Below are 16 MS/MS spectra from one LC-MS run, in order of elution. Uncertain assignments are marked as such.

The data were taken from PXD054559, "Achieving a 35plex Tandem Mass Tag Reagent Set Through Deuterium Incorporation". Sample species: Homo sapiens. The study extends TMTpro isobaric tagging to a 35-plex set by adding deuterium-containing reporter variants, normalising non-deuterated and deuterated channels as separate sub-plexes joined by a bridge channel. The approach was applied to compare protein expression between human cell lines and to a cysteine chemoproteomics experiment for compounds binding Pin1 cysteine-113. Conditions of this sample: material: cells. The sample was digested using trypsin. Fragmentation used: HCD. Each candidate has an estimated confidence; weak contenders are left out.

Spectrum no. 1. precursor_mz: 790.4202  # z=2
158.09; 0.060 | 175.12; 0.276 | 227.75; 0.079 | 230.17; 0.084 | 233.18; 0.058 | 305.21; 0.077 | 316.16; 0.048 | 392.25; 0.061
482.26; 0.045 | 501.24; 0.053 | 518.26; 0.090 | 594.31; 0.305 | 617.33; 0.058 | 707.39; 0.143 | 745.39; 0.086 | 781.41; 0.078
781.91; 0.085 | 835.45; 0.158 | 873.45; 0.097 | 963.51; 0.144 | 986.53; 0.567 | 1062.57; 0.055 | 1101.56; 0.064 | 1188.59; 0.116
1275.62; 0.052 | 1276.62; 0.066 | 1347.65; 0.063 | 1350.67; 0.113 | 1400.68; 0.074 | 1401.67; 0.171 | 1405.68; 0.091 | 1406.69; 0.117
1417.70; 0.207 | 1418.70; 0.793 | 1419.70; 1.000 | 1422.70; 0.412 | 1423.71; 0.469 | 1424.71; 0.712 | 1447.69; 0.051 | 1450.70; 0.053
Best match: [TMTpro]-SSDLQQVGGASAR - firm, 99%
Chemical formula: C58[13C]7H111N19[15N]2O24
Precursor error: -1.8 ppm
Bond coverage: 8 of 12
Protein's organism: Homo sapiens
Annotated peaks:
158.09,y1-NH3
175.12,y1
305.21,whole tag
316.16,y3-NH3
392.25,b1
501.24,y6-NH3
518.26,y6
594.31,b3
617.33,y7
707.39,b4
745.39,y8
781.41,parent-H2O++
781.91,parent-NH3++
835.45,b5
873.45,y9
963.51,b6
986.53,y10
1062.57,b7
1101.56,y11
1188.59,y12

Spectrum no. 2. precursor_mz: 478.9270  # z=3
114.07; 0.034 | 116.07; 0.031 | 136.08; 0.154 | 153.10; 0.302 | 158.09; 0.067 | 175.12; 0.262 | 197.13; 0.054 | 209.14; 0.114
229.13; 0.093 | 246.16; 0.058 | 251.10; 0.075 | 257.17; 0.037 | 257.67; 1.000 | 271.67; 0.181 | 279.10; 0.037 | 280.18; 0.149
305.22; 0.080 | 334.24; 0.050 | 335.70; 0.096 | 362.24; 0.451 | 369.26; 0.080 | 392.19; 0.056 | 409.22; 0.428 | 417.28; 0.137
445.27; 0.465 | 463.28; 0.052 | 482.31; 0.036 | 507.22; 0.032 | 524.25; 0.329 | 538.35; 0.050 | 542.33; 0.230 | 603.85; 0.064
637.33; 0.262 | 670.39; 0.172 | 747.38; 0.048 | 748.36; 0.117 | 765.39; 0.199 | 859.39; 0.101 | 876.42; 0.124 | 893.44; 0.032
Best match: [TMTpro]-GT[Dehydrated]PQQIDYAR - good, 85% or another sequence or form - speculative, 15%
Chemical formula: C57[13C]7H100N16[15N]2O19
Precursor error: +0.3 ppm
Bond coverage: 9 of 9
Protein's organism: Homo sapiens
Annotated peaks:
136.08,immonium Y
158.09,y1-NH3
175.12,y1
229.13,y2-NH3
246.16,y2
251.10,int(DY-CO)
279.10,int(DY)
305.22,whole tag
334.24,a1
362.24,b1
392.19,y3-NH3
409.22,y3
417.28,a2
445.27,b2
507.22,y4-NH3
524.25,y4
542.33,b3
637.33,y5
670.39,b4
747.38,y6-H2O
748.36,y6-NH3
765.39,y6
876.42,y7-NH3
893.44,y7

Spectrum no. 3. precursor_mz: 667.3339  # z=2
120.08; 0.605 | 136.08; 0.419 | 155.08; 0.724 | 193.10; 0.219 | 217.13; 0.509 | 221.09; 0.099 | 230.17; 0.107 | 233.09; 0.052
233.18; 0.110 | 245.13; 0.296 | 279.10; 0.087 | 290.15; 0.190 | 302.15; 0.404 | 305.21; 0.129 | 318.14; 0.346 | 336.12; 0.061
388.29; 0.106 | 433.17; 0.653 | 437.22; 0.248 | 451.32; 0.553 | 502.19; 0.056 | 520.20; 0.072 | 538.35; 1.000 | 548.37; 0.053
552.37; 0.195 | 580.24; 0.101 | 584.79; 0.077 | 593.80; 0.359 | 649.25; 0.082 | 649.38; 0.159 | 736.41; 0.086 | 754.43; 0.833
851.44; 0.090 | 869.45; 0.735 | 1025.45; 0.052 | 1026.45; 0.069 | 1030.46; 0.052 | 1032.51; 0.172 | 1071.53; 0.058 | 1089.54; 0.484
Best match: FPGYDSESK[TMTpro] - firm, 99%
Chemical formula: C54[13C]7H89N11[15N]2O20
Precursor error: +0.8 ppm
Bond coverage: 7 of 8
Protein's organism: Homo sapiens
Annotated peaks:
120.08,immonium F
136.08,immonium Y
155.08,int(PG)
193.10,int(GY-CO)
217.13,a2
221.09,int(GY)
245.13,b2
279.10,int(YD)
302.15,b3
305.21,whole tag
318.14,int(PGY)
336.12,int(GYD)
433.17,int(PGYD)
451.32,y1
520.20,int(PGYDS)
538.35,y2
580.24,b5
584.79,y8-H2O++
593.80,y8++
649.25,int(PGYDSE)
649.38,y3-H2O
736.41,y4-H2O
754.43,y4
851.44,y5-H2O
869.45,y5
1032.51,y6
1071.53,y7-H2O
1089.54,y7

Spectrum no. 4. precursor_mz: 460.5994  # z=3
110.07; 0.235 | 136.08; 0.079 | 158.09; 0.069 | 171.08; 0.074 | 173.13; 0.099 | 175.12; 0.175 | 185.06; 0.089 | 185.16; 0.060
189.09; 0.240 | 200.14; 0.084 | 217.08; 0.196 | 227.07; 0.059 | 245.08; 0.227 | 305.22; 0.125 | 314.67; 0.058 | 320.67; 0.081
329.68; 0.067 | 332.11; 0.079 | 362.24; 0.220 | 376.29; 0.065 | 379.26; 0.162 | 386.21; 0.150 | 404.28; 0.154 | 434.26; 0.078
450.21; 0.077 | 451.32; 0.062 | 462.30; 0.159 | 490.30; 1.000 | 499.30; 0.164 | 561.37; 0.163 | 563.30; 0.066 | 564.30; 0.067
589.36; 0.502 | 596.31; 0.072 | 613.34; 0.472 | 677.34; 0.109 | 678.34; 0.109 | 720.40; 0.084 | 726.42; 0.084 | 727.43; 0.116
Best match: [TMTpro]-GQVLNIQM[Oxidation]R via the M+1 peak - firm, 99%
Chemical formula: C52[13C]7H104N16[15N]2O17S
Bond coverage: 7 of 8
Protein's organism: Homo sapiens
Annotated peaks:
158.09,y1-NH3
175.12,y1
305.22,whole tag
362.24,b1
386.21,y3-CH4SO
450.21,y3
462.30,a2
490.30,b2
499.30,y4-CH4SO
561.37,a3
563.30,y4
564.30,y4 M+1
589.36,b3
613.34,y5-CH4SO
677.34,y5
678.34,y5 M+1
726.42,y6-CH4SO
727.43,y6-CH4SO M+1

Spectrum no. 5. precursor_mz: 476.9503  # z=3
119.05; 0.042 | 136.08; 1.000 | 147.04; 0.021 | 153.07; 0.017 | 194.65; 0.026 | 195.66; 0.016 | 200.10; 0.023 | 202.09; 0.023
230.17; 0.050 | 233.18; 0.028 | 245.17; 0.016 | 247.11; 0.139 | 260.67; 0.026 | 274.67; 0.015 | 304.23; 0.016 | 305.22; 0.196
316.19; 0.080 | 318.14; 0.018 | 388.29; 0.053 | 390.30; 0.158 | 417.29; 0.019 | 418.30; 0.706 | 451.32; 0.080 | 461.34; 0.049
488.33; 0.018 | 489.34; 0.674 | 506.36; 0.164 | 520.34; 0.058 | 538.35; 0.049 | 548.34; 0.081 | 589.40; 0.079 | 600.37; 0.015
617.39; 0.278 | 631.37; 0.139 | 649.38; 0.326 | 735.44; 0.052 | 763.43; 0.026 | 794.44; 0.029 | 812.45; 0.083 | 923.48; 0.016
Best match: [TMTpro]-LAQYE[Dehydrated]SK[TMTpro] - tentative, 60% or [TMTpro]-LAQYES[Dehydrated]K[TMTpro] - speculative, 30%
The doubt is over which residue is modified.
Protein's organism: Homo sapiens
Annotated peaks for the leading candidate:
136.08,immonium Y
200.10,int(AQ)
260.67,y2-H2O++
305.22,whole tag
316.19,y3-H2O++
390.30,a1
418.30,b1
451.32,y1
461.34,a2
489.34,b2
520.34,y2-H2O
538.35,y2
589.40,a3
600.37,b3-NH3
617.39,b3
631.37,y3-H2O
649.38,y3
763.43,b4-NH3
794.44,y4-H2O
812.45,y4
923.48,y5-NH3

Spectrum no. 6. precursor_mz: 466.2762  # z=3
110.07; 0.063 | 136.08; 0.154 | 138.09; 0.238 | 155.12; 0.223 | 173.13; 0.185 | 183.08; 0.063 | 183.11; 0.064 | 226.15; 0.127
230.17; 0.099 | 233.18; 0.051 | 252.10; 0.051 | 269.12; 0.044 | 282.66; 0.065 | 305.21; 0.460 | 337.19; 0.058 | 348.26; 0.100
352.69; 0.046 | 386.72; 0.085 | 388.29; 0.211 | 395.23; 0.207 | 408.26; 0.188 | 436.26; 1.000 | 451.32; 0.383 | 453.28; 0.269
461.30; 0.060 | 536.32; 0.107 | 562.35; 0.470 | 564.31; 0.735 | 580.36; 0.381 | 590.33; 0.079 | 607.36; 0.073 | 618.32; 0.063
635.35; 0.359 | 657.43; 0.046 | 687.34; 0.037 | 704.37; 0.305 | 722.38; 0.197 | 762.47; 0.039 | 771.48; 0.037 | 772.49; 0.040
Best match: [TMTpro]-MQAS[Dehydrated]IEK[TMTpro] - tentative, 55% or [TMTpro]-MQASIE[Dehydrated]K[TMTpro] - speculative, 25% or another sequence or form - speculative, 20%
The doubt is over which residue is modified.
Annotated peaks for the leading candidate:
155.12,int(S[Dehydrated]I-CO)
183.11,int(S[Dehydrated]I)
269.12,int(QAS[Dehydrated])
305.21,whole tag
408.26,a1
436.26,b1
451.32,y1
536.32,a2
562.35,y2-H2O
564.31,b2
580.36,y2
607.36,a3
618.32,b3-NH3
635.35,b3
687.34,b4-NH3
704.37,b4
762.47,y4

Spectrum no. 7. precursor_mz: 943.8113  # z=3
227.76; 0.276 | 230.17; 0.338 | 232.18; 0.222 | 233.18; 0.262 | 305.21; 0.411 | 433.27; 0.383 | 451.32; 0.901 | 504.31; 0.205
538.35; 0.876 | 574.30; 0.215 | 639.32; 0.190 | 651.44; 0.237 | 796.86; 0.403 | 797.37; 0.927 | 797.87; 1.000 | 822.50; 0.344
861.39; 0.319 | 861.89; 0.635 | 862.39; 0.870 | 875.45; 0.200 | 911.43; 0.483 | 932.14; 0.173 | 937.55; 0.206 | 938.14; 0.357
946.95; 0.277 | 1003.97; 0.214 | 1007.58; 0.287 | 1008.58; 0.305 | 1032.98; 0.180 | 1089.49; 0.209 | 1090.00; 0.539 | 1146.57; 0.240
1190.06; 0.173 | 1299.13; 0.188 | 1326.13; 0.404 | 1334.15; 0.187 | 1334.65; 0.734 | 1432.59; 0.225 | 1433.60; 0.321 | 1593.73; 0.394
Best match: [TMTpro]-QAQQDRDEMADEVANGNLSK[TMTpro] via the M+2 peak - fair, 80% or [TMTpro]-QAQQDRDEMADEVAN[Deamidated]GNLSK[TMTpro] via the M+1 peak - speculative, 5% or [TMTpro]-QAQQ[Deamidated]DRDEMADEVANGNLSK[TMTpro] via the M+1 peak - speculative, 5%
The extra dalton could be deamidation or an isotope peak.
Protein's organism: Homo sapiens
Annotated peaks for the leading candidate:
305.21,whole tag
433.27,b1
451.32,y1
504.31,b2
538.35,y2
651.44,y3
796.86,b11++
797.37,b11++ M+1
797.87,b11++ M+2
822.50,y5
861.39,b12++
861.89,b12++ M+1
862.39,b12++ M+2
875.45,b5
1007.58,y7
1008.58,y7 M+1
1090.00,y17-NH3++

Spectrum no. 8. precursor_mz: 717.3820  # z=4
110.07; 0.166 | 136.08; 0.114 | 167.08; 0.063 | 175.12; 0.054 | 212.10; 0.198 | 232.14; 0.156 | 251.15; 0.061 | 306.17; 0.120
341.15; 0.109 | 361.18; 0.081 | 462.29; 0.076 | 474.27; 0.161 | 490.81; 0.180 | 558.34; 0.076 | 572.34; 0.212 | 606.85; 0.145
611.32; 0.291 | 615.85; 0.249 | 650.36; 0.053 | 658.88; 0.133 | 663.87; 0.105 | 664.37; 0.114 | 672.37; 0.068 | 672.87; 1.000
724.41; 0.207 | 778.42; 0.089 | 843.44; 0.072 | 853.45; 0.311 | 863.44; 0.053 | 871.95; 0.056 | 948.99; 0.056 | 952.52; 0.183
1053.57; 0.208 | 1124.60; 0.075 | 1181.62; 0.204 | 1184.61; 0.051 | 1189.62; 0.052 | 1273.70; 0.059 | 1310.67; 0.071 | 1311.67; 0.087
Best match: [TMTpro]-K[TMTpro]GEGYSNPNEGATVEIHLEGR via the M+1 peak - firm, 98%
Chemical formula: C111[13C]14H199N31[15N]4O41
Bond coverage: 17 of 20
Protein's organism: Homo sapiens
Annotated peaks:
110.07,immonium H
136.08,immonium Y
175.12,y1
212.10,int(NP)
232.14,y2
251.15,int(IH)
306.17,y5++
341.15,int(PNE)
361.18,y3
462.29,b3++
474.27,y4
490.81,b4++
572.34,b5++
606.85,b6-H2O++
611.32,y5
615.85,b6++
663.87,b7-H2O++
664.37,b7-H2O++ M+1
672.87,b7++
724.41,y6
778.42,b9++
853.45,y7
952.52,y8
1053.57,y9
1124.60,y10
1181.62,y11
1310.67,y12
1311.67,y12 M+1

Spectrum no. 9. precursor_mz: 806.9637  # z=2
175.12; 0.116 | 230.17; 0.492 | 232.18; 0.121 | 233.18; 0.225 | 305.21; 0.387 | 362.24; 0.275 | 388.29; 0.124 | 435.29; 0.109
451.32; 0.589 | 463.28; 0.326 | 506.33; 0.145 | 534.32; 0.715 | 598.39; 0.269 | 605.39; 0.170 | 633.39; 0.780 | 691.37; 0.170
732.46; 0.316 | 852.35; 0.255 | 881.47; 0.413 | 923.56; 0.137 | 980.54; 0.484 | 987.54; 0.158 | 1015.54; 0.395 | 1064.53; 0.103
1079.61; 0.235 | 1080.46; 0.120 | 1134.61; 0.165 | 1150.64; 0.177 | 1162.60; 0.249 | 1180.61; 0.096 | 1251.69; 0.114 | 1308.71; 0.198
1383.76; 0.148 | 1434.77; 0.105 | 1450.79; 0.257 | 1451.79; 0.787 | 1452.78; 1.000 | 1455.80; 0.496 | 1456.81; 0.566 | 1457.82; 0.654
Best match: [TMTpro]-GTAVVN[Ammonia-loss]GEFK[TMTpro] - fair, 70% or another sequence or form - speculative, 30%
Annotated peaks:
305.21,whole tag
362.24,b1
435.29,a2
451.32,y1
463.28,b2
506.33,a3
534.32,b3
598.39,y2
605.39,a4
633.39,b4
732.46,b5
881.47,y5
980.54,y6
987.54,a8
1015.54,b8
1079.61,y7
1134.61,a9
1150.64,y8
1162.60,b9
1251.69,y9

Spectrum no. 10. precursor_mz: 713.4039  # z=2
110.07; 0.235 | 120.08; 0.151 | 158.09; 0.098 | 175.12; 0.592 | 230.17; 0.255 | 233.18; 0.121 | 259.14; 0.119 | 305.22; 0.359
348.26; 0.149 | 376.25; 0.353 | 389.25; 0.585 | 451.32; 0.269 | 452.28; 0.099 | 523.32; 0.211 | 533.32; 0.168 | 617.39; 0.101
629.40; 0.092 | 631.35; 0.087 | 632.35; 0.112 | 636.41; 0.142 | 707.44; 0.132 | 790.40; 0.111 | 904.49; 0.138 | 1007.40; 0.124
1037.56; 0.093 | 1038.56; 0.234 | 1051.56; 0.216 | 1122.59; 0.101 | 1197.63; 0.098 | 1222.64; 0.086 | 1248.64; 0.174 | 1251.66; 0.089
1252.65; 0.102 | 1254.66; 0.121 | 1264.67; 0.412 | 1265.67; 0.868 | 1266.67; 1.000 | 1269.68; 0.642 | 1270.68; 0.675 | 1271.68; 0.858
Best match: [TMTpro]-AFLATGGDITR - firm, 99%
Chemical formula: C57[13C]7H105N15[15N]2O19
Precursor error: -1.1 ppm
Bond coverage: 6 of 10
Protein's organism: Homo sapiens
Annotated peaks:
120.08,immonium F
158.09,y1-NH3
175.12,y1
259.14,y2-NH3
305.22,whole tag
348.26,a1
376.25,b1
389.25,y3
523.32,b2
636.41,b3
707.44,b4
790.40,y8
1037.56,b8

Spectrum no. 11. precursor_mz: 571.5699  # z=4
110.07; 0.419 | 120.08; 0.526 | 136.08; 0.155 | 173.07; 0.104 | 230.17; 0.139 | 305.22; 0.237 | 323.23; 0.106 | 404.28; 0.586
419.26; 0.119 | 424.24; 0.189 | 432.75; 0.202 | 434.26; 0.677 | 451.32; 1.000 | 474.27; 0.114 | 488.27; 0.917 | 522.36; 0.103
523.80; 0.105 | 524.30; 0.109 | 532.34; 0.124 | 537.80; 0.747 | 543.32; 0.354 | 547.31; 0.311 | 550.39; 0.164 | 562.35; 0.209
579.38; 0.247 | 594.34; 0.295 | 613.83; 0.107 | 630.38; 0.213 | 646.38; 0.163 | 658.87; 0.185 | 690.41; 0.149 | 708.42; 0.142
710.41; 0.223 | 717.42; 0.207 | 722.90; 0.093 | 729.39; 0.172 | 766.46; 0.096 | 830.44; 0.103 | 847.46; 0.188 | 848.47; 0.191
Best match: [TMTpro]-LEYHQVIQQMEQK[TMTpro] via the M+1 peak - good, 95%
Chemical formula: C89[13C]14H166N22[15N]4O29S
Bond coverage: 8 of 12
Protein's organism: Homo sapiens
Annotated peaks:
110.07,immonium H
136.08,immonium Y
305.22,whole tag
424.24,b4++
451.32,y1
488.27,b5++
537.80,b6++
562.35,y2-NH3
579.38,y2
594.34,b7++
690.41,y3-H2O
708.42,y3
710.41,b3
847.46,b4
848.47,b4 M+1

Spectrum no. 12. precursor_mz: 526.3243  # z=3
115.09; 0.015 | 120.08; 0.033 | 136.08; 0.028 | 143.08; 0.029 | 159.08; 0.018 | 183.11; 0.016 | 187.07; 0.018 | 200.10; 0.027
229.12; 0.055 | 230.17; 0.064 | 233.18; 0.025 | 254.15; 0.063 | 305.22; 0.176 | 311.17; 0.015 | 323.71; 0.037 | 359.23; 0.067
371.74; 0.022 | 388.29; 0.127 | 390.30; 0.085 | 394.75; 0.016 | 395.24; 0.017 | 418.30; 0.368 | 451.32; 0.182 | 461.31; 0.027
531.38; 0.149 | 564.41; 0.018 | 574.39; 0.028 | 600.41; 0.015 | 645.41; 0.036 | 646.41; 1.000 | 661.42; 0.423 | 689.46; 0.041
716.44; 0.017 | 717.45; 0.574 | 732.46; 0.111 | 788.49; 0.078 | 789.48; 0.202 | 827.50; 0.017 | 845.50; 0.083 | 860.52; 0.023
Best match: [TMTpro]-ILDAAGAN[Ammonia-loss]LK[TMTpro] - fair, 75% or another sequence or form - speculative, 25%
Annotated peaks:
115.09,int(AA-CO)
143.08,int(AA)
159.08,int(DA-CO)
187.07,int(DA)
200.10,int(AAG)
229.12,int(LD)
305.22,whole tag
390.30,a1
395.24,y5++
418.30,b1
451.32,y1
531.38,b2
564.41,y2
646.41,b3
661.42,y3
717.45,b4
732.46,y4
788.49,b5
789.48,y5
827.50,b6-H2O
845.50,b6
860.52,y6

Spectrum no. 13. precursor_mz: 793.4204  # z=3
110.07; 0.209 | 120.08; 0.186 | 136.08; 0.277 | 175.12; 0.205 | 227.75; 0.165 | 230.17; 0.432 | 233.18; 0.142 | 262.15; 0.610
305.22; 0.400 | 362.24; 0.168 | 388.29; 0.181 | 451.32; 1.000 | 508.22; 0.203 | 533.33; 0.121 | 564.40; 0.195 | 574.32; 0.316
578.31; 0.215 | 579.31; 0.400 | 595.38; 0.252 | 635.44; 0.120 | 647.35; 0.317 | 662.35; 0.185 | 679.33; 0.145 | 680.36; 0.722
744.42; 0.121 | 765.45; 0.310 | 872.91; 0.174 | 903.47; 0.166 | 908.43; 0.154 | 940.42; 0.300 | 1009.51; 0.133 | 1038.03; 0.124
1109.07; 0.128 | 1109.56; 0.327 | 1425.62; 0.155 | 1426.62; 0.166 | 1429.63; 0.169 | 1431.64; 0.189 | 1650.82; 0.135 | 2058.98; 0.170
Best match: [TMTpro]-GPDGLTAFEATDNQAIK[TMTpro], carrying a sodium ion in place of a proton (+21.982 Da) at an undetermined site - tentative, 40% or another sequence or form - tentative, 60%
Annotated peaks:
120.08,immonium F
305.22,whole tag
362.24,b1
451.32,y1
564.40,y2
574.32,b3
635.44,y3
744.42,b5

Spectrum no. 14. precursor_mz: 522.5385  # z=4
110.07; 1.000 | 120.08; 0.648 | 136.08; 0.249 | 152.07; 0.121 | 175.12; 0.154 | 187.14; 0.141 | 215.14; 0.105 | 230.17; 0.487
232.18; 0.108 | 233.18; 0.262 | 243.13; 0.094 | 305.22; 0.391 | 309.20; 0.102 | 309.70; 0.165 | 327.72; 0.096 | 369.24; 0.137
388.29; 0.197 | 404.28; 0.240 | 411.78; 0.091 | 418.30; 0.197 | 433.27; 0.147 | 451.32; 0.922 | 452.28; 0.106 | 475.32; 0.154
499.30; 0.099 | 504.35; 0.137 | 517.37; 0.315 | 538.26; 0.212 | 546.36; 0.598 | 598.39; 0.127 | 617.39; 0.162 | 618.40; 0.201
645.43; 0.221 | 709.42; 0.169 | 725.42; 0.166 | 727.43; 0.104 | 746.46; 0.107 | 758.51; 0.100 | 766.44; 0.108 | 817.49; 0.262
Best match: [TMTpro]-VLHTLEVLDSHSFER via the M+1 peak - tentative, 50% or another sequence or form - tentative, 50%
Annotated peaks:
110.07,immonium H
120.08,immonium F
175.12,y1
305.22,whole tag
327.72,b3++
369.24,b4-H2O++
404.28,b1
499.30,b6++
517.37,b2
538.26,y4

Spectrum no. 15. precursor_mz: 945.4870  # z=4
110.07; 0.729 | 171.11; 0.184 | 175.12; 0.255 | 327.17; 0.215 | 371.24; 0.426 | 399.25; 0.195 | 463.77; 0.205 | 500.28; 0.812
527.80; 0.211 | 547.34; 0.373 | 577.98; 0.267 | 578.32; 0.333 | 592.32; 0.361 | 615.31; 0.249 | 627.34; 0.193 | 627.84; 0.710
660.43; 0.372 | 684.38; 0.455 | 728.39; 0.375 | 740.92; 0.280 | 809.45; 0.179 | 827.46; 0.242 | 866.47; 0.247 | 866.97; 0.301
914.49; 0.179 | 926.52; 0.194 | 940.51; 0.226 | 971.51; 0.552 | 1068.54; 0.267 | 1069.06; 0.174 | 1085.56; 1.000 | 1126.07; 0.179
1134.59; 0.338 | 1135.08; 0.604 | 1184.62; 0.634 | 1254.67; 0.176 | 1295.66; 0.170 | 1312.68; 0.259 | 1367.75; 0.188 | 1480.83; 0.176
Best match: [TMTpro]-IEIHEQEAILHNFSSTN[Deamidated]PTQVNGSVIDEPVR - speculative, 35% or [TMTpro]-IEIHEQEAILHN[Deamidated]FSSTNPTQVNGSVIDEPVR - speculative, 35% or [TMTpro]-IEIHEQEAILHNFSSTNPTQVNGSVIDEPVR via the M+1 peak - speculative, 20%
The extra dalton could be deamidation or an isotope peak.
Protein's organism: Homo sapiens
Annotated peaks for the leading candidate:
110.07,immonium H
175.12,y1
327.17,int(PTQ)
371.24,y3
399.25,b4++
463.77,b5++
500.28,y4
527.80,b6++
547.34,b2
577.98,b12+++
578.32,b12+++ M+1
592.32,b7++
615.31,y5
627.84,b8++
660.43,b3
684.38,b9++
728.39,y6
740.92,b10++
809.45,b11++
827.46,y7
866.47,b12++
866.97,b12++ M+1
914.49,y8
926.52,b5
971.51,y9
1068.54,y10-NH3
1069.06,b16-NH3++
1085.56,y10
1126.07,b17-H2O++
1135.08,b17++
1184.62,y11
1254.67,b8
1295.66,y12-NH3
1312.68,y12
1367.75,b9
1480.83,b10

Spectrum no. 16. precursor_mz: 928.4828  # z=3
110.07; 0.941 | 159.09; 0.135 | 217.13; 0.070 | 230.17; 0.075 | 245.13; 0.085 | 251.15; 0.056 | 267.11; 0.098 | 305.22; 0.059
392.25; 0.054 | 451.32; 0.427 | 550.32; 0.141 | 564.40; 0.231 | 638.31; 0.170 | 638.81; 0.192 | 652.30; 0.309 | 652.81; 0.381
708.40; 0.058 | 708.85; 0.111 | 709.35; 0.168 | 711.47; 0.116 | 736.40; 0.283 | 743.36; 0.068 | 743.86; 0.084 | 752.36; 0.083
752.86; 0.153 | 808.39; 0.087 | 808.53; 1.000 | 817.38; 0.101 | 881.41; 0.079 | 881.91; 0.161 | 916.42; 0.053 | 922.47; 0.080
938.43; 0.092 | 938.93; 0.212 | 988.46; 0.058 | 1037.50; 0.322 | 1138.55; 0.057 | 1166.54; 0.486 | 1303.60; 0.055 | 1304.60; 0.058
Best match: [TMTpro]-SGTWWDEHLSEENVPFIK[TMTpro] via the M+1 peak - good, 95%
Chemical formula: C116[13C]14H190N26[15N]4O37
Bond coverage: 15 of 17
Protein's organism: Homo sapiens
Annotated peaks:
110.07,immonium H
159.09,immonium W
217.13,int(PF-CO)
245.13,int(PF)
251.15,int(HL)
267.11,int(EH)
305.22,whole tag
392.25,b1
451.32,y1
550.32,b3
564.40,y2
652.30,b8++
652.81,b8++ M+1
708.40,a4
708.85,b9++
709.35,b9++ M+1
711.47,y3
736.40,b4
743.36,b10-H2O++
743.86,b10-H2O++ M+1
752.36,b10++
752.86,b10++ M+1
808.53,y4
881.41,b12++
881.91,b12++ M+1
922.47,b5
938.43,b13++
938.93,b13++ M+1
1037.50,b6
1138.55,a7
1166.54,b7
1303.60,b8
1304.60,b8 M+1